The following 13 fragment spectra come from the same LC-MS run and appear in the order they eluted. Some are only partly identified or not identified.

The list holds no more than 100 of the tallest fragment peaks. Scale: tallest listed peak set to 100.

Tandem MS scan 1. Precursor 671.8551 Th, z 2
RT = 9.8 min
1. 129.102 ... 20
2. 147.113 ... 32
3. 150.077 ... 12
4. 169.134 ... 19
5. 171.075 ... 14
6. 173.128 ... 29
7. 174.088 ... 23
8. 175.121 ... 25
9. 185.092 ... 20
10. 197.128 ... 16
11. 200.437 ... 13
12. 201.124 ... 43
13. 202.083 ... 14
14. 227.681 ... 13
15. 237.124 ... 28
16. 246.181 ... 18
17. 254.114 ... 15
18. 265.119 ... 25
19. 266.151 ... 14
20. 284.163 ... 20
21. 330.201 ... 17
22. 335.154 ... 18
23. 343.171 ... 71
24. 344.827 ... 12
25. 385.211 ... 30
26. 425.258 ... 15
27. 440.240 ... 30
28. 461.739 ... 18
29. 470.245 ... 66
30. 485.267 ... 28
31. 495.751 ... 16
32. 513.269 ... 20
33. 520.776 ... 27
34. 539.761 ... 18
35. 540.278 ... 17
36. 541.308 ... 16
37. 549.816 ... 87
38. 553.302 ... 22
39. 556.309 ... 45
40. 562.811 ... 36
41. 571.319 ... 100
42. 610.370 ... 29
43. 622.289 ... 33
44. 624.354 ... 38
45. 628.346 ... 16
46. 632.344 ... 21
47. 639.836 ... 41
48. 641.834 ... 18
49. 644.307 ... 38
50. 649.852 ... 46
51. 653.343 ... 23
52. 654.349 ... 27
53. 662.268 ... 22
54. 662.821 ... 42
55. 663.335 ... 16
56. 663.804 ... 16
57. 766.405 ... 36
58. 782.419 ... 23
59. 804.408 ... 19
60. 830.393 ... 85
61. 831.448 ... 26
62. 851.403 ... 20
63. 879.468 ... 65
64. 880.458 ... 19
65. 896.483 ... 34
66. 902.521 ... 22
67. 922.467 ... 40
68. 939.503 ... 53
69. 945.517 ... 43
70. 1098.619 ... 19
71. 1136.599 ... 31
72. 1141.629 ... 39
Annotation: no ion series assigned
Best candidate: not identified

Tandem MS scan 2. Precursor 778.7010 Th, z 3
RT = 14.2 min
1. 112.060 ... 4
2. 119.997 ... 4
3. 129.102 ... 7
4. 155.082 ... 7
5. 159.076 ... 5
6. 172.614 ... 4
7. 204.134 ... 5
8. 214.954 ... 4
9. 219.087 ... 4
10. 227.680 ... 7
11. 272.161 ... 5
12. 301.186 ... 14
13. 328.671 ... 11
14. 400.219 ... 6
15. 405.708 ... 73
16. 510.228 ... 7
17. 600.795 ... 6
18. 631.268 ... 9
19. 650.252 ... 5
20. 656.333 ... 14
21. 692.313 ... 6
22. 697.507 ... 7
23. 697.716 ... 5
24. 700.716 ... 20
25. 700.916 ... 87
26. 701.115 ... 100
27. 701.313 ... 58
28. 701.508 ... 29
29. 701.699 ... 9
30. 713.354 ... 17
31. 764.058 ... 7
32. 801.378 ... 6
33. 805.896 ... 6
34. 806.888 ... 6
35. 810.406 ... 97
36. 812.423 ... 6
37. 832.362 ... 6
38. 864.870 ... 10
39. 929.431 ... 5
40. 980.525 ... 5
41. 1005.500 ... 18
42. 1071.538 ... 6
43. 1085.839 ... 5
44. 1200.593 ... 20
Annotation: no ion series assigned
Best candidate: not identified

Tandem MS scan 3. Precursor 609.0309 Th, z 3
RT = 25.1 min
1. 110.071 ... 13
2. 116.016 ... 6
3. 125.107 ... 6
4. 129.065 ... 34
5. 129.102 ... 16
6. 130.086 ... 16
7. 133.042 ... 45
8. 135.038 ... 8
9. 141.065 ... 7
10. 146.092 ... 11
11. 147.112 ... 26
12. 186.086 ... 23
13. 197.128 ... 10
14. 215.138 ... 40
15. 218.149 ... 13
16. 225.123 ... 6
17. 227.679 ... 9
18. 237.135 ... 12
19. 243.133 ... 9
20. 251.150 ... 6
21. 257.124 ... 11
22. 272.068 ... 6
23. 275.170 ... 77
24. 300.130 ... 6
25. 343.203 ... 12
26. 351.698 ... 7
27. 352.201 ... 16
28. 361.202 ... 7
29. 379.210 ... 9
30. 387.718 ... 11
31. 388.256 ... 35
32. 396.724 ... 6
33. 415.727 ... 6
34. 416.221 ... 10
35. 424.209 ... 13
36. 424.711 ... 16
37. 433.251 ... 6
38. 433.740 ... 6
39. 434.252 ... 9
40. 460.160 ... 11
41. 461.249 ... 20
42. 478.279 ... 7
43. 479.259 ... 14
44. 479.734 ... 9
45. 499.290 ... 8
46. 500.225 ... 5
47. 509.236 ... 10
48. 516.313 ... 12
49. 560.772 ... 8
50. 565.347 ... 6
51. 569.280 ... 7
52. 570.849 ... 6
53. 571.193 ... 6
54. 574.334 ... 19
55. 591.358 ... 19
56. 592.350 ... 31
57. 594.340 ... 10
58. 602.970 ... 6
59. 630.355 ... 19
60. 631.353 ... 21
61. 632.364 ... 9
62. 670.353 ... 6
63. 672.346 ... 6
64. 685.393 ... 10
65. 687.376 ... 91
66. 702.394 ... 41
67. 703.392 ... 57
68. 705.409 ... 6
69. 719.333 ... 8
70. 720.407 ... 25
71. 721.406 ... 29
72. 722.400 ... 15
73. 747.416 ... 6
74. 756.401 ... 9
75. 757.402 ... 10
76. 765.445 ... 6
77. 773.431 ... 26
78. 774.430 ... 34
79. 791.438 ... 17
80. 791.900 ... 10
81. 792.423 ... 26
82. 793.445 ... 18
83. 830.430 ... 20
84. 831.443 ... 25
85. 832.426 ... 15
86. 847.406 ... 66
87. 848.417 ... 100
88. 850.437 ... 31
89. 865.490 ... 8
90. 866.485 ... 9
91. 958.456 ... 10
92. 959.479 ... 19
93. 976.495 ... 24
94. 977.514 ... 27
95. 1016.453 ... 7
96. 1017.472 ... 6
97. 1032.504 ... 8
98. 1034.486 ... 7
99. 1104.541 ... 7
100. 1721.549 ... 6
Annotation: no ion series assigned
Best candidate: unassigned
A peptide near this m/z would explain some peaks: EIVHIQAGQC[Carbamidomethyl]GNQIGAK (3+, m/z 608.31): y1 (147.112), y2 (218.149), b2 (243.133), y3 (275.170), y4 (388.256), b4 (479.259), y5 (516.313), y6 (630.355), y7 (687.376), b6 (720.407), b7 (791.438), y8 (847.406)

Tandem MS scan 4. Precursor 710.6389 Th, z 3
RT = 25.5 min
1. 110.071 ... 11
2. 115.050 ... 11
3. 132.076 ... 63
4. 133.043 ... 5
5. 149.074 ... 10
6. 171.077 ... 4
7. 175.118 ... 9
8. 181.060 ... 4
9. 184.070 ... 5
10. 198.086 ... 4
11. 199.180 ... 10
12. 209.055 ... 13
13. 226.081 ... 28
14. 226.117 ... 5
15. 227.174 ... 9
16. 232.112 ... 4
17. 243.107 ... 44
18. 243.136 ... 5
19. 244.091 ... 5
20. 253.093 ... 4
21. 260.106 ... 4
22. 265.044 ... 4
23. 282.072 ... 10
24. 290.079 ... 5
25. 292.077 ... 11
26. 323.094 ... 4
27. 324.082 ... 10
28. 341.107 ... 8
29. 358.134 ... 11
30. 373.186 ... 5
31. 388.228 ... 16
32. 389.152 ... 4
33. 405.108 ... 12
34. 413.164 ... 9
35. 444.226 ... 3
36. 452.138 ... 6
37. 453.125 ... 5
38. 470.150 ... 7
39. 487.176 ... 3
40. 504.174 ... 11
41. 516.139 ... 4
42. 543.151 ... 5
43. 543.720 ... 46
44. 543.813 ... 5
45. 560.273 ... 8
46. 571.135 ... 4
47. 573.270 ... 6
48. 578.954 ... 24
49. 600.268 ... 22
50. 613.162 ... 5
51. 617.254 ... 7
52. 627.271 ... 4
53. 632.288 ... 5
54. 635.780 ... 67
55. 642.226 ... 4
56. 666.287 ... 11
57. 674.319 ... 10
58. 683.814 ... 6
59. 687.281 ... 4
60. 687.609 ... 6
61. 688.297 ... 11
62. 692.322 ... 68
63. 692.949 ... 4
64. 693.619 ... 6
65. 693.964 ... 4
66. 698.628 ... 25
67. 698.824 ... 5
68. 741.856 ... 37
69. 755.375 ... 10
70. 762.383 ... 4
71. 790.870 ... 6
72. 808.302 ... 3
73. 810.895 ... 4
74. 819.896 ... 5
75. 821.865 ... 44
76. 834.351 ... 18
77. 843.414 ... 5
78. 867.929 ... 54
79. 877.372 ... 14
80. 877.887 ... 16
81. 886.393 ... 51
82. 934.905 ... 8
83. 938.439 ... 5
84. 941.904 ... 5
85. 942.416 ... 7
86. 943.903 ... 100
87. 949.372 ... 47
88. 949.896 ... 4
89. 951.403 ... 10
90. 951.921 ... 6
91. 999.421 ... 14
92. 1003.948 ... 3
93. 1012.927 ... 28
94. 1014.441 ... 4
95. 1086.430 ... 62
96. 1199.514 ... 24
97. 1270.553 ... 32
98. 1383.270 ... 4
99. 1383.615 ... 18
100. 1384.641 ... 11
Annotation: no ion series assigned
Best candidate: no peptide assigned

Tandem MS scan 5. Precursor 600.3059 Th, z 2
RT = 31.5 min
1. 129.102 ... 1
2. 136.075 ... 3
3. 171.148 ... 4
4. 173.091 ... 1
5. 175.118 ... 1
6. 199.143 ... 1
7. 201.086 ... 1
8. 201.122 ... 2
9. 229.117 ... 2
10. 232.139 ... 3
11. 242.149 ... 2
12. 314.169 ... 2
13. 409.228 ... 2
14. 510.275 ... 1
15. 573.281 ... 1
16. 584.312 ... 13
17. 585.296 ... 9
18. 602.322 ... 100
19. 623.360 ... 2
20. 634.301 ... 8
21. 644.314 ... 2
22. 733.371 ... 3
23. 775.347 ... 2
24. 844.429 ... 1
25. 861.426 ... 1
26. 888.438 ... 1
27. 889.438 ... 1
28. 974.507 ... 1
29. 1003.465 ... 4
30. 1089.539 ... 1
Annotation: no ion series assigned
Best candidate: no peptide assigned
A peptide near this m/z would explain some peaks: VVDLMAHMASK (2+, m/z 601.30): b2 (199.143), b3 (314.169), y5 (573.281), y6 (644.314), y8 (888.438), y9 (1003.465)

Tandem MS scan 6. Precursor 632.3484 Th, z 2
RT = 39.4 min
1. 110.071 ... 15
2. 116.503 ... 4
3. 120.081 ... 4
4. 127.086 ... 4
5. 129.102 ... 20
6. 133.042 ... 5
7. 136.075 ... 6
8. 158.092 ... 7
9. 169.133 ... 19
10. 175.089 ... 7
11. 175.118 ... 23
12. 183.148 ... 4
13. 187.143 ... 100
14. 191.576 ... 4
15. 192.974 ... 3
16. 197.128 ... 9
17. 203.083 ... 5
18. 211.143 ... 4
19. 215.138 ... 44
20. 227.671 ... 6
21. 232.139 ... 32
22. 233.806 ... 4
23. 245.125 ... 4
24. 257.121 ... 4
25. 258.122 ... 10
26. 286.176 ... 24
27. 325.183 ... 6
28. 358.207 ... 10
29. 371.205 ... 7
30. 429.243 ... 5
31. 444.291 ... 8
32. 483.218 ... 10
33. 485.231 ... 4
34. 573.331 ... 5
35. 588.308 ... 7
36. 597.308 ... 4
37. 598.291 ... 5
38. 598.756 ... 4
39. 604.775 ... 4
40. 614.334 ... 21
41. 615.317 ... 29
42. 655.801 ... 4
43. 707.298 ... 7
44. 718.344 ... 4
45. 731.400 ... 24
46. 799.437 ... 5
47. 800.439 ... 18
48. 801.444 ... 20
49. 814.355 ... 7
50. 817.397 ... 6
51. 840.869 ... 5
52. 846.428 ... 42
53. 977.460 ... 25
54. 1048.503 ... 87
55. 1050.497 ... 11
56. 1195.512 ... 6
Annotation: no ion series assigned
Best candidate: unassigned

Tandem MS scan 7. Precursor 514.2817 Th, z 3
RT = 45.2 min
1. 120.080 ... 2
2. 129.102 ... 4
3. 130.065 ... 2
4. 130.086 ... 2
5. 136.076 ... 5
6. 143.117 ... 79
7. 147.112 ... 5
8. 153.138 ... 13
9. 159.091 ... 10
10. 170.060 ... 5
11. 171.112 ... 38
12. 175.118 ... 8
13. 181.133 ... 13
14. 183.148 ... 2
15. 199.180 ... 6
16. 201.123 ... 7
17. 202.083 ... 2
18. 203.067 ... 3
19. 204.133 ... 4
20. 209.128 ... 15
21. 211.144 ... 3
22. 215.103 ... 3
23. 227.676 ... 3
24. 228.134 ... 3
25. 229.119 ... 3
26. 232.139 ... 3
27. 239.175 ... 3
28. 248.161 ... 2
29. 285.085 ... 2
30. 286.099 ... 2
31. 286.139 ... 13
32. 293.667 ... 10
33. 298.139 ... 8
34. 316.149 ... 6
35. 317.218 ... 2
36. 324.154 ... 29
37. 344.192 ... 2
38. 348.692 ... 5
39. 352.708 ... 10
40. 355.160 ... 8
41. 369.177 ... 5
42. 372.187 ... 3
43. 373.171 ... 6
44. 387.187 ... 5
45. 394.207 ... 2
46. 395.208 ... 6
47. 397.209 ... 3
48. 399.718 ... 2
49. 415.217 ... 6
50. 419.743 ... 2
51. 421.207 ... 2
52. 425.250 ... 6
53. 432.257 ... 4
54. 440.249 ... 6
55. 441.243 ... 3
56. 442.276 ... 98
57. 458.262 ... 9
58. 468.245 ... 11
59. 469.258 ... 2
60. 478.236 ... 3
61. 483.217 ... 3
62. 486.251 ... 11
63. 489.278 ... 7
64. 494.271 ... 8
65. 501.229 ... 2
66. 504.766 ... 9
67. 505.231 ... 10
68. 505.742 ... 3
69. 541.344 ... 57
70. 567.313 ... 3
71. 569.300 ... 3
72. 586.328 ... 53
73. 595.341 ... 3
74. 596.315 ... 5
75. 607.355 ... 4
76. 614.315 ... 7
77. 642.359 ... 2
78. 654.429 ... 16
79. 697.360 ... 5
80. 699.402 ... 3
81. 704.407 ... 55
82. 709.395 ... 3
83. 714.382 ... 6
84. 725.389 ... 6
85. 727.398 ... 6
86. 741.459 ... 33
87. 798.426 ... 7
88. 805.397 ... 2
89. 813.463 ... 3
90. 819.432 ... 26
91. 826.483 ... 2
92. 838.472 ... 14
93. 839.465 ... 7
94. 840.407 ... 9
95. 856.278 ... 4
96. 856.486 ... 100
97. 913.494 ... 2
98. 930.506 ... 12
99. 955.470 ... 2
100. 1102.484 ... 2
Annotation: no ion series assigned
Best candidate: none found
A peptide near this m/z would explain some peaks: AVDSLVPIGR (2+, m/z 513.80): b2 (171.112), y1 (175.118), y2 (232.139), b3 (286.139), b4 (373.171), y4 (442.276), y5 (541.344), y6 (654.429), y7 (741.459), y8 (856.486)

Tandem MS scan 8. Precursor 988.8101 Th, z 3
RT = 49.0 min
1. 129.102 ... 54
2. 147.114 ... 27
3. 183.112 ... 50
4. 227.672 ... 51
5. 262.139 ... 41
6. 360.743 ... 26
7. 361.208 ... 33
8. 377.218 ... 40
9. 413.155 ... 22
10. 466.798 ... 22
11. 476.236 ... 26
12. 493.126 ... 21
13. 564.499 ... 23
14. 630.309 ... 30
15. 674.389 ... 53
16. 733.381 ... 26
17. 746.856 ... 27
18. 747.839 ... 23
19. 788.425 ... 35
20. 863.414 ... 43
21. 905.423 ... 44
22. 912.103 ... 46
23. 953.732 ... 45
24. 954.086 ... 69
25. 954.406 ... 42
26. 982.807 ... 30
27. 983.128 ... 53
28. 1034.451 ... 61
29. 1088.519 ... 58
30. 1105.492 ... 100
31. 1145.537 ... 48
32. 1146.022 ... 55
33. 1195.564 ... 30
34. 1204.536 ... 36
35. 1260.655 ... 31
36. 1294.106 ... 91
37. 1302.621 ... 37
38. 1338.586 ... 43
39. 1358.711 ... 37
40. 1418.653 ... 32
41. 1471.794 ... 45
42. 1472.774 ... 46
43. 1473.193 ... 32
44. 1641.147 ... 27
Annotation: no ion series assigned
Best candidate: no peptide assigned

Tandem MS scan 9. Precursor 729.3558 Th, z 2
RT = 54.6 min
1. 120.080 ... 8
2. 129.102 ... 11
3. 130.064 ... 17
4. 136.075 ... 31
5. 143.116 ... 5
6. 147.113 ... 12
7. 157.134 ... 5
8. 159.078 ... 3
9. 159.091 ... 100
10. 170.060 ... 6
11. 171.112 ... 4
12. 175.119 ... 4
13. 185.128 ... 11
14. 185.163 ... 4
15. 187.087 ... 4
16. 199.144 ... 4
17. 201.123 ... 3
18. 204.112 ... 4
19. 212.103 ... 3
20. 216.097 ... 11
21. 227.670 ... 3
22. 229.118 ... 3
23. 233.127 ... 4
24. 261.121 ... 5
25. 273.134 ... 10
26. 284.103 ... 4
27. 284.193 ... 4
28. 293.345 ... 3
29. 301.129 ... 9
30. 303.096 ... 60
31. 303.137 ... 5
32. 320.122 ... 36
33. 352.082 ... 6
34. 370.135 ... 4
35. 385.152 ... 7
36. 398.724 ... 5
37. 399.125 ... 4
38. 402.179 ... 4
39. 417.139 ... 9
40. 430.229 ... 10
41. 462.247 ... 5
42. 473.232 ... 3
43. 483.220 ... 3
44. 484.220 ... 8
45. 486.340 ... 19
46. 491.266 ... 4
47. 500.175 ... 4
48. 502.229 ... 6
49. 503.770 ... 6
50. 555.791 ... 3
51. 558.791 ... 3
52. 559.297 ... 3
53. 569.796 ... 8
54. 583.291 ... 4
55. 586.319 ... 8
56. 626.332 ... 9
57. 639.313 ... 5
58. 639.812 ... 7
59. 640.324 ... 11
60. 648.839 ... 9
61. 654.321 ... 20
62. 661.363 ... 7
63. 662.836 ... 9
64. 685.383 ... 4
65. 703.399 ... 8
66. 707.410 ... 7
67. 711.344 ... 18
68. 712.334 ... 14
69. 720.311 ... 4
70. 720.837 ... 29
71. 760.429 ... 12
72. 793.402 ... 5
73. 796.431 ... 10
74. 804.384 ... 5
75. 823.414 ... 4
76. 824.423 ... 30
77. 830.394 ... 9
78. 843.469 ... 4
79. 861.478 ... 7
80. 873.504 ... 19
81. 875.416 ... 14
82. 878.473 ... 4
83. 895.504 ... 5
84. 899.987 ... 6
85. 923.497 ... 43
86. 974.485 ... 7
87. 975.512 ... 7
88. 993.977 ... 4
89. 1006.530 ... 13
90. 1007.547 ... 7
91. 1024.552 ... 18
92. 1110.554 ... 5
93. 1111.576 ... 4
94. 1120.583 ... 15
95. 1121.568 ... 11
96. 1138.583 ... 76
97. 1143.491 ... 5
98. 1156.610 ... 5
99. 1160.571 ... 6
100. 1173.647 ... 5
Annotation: no ion series assigned
Best candidate: not identified

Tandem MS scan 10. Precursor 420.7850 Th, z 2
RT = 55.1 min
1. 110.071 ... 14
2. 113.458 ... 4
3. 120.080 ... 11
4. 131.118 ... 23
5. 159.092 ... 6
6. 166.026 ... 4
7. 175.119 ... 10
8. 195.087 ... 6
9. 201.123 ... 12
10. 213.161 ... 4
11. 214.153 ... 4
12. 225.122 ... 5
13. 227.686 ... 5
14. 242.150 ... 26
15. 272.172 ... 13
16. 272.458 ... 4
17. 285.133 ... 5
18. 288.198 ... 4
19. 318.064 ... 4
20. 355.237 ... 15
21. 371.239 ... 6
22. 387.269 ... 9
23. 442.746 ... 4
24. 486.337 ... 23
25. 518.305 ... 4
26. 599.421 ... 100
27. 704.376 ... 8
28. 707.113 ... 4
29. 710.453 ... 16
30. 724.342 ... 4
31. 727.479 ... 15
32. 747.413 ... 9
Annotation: y1 +R (175.119), y2 +L (288.198), y3 +V (387.269), y4 +V (486.337), y5 +L (599.421), y6 +Q (727.479), b2 +LQ (242.150), b3 +L (355.237), y6-NH3 (710.453), b2-NH3 (225.122), a2 (214.153), int. LV (213.161)
Best candidate: LQLVVLR
Chance of being right: 0.95
Other possibilities: none close
Monoisotopic mass: 839.5593 Da
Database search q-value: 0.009
Organism: Homo sapiens

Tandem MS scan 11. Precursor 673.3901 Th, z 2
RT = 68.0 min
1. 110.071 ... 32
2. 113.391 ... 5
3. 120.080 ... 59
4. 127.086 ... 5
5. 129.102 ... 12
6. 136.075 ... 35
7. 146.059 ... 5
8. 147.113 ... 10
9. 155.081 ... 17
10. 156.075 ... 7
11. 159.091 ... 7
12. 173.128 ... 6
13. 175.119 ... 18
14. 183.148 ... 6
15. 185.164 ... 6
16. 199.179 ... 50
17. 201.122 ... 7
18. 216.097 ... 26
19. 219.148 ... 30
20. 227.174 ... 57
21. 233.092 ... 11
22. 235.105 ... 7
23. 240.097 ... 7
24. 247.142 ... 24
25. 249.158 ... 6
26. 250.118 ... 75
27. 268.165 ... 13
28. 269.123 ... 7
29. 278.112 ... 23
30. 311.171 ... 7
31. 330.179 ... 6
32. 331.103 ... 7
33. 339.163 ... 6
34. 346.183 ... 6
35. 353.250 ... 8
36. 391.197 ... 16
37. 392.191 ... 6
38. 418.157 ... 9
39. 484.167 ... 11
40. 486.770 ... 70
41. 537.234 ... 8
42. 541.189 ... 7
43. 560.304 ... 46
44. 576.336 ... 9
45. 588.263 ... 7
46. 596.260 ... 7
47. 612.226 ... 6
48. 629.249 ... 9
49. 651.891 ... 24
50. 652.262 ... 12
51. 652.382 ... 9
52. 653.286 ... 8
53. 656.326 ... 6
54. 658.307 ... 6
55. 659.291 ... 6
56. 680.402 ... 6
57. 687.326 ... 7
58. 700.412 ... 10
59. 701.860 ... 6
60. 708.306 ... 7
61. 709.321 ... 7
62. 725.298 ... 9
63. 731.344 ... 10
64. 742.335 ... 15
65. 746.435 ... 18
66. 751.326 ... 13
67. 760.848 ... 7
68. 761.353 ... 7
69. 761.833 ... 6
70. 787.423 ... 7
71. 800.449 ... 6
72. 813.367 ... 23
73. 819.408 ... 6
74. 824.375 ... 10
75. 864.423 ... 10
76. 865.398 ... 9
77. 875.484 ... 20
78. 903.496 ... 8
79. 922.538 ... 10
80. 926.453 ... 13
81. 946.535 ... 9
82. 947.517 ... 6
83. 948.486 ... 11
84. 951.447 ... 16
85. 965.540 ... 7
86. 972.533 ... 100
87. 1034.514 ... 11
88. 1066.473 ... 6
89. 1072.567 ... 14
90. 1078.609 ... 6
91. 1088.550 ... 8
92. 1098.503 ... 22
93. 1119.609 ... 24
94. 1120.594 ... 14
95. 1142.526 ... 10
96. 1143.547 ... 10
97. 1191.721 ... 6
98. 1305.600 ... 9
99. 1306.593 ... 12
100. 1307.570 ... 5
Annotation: y1 +K (147.113), y5 (576.336), y7 +GL (746.435), y8 +E (875.484), y9 +P (972.533), y9++ (486.770), y10 +F (1119.609), y10++ (560.304), b2 +LI (227.174), y1-H2O (129.102), a2 (199.179), imm(F) (120.080)
Best candidate: LIFPEGLTQTVK
Chance of being right: 0.80
Other possibilities: anything else [0.20]

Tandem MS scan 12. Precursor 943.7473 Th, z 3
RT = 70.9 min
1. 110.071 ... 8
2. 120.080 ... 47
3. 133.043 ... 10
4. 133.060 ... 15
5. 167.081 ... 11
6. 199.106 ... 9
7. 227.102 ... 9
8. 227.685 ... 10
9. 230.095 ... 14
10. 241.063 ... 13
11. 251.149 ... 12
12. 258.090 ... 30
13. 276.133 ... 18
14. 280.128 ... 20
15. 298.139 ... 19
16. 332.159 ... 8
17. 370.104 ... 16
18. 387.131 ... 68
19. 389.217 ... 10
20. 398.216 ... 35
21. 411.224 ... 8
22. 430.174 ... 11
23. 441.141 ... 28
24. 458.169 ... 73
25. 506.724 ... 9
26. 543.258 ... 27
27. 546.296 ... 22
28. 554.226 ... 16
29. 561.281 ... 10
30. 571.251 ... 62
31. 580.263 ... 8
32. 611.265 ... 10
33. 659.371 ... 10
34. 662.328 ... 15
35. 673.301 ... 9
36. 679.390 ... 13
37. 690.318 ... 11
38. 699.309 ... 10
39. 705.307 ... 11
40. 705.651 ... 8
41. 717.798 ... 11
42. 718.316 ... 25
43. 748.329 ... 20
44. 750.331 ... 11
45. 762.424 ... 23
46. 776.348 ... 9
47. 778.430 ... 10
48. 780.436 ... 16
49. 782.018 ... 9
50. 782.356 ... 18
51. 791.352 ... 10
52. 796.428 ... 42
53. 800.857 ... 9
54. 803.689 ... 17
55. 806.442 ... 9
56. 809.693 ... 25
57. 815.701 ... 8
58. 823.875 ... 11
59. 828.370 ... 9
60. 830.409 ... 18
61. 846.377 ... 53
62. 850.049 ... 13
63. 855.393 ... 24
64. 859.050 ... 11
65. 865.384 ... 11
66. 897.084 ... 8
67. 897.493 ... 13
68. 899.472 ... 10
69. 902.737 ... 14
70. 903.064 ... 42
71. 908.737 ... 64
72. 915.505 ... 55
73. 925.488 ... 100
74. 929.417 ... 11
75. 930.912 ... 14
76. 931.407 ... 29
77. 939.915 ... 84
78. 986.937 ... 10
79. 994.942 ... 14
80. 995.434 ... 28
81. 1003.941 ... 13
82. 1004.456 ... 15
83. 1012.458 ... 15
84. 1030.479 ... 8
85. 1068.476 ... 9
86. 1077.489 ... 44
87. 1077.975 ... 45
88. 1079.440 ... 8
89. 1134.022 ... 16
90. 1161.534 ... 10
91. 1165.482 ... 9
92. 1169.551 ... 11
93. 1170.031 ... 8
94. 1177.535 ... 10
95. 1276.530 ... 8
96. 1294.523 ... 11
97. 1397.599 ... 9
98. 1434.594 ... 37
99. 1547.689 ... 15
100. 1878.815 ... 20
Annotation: no ion series assigned
Best candidate: unidentified

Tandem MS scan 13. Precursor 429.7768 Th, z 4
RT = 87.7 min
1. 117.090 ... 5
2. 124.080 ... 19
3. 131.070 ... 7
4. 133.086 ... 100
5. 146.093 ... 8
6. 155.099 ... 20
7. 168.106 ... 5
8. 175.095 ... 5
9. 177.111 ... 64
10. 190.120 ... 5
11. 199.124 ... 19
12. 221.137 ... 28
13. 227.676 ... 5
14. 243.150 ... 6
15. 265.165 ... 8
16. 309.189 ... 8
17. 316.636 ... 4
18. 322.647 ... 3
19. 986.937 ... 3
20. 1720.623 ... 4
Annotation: no ion series assigned
Best candidate: no peptide assigned

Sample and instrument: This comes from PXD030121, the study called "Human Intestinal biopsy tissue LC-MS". The specimen is from Homo sapiens. Conditions of this sample: material: colon biopsy tissue; clinical group: severe ulcerative colitis; treatment: none (no infliximab history). Digestion: trypsin. Spectra were acquired by HCD fragmentation; the instrument was Orbitrap Exploris 480.